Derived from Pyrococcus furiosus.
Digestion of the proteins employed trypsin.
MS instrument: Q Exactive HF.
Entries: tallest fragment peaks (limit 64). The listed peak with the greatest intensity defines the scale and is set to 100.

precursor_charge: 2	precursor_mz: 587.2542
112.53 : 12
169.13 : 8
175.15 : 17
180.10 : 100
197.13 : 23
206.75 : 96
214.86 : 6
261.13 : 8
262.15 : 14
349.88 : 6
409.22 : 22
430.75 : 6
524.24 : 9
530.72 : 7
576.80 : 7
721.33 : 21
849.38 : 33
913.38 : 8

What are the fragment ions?
197.13 b2-CH4SO | 261.13 b2 | 262.15 y2 | 409.22 y3 | 524.24 y4 | 530.72 y8++ | 721.33 y6-CH4SO | 913.38 y7

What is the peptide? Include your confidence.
{"LM[+15.9949]QNM[+15.9949]DFSR": 0.99}

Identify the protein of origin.
Extradiol ring-cleavage dioxygenase class III enzyme subunit B domain-containing protein (PF0612, Q8U360), residues 200 to 208.

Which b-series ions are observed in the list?
b2.

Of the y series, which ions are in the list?
y2, y3, y4, y7 and y8.